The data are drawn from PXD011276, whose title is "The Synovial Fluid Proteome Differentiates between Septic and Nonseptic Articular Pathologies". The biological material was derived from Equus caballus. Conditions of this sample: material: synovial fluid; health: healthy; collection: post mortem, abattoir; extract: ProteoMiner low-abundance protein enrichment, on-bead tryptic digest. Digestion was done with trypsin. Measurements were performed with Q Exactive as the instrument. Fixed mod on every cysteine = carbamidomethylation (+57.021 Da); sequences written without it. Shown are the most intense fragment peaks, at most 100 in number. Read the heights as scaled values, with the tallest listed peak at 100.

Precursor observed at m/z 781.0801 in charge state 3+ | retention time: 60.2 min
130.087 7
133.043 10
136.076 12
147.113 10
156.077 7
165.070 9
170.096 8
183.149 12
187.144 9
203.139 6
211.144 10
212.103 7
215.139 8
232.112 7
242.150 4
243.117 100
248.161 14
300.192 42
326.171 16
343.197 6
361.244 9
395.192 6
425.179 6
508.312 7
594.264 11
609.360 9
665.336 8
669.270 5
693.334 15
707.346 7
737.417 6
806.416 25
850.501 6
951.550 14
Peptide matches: {"VGADNHVLPLDCVTLQTFLTK": "firm"}
PTMs: only the fixed ones | Chemical formula: C104H169N27O32S | Calculated monoisotopic mass: 2340.2148 Da | Share of listed intensity explained: 39% | Residues the ladder does not order: V1-H6, P9-V13
Annotation:
- y1-NH3, 130.09
- imm C(cam), 133.04
- y1, 147.11
- y2, 248.16
- PLD internal, 326.17
- TLQ internal, 343.20
- y3, 361.24
- y4, 508.31
- b6, 594.26
- y5, 609.36
- a7, 665.34
- b7, 693.33
- y6, 737.42
- b8, 806.42
- y7, 850.50
- y8, 951.55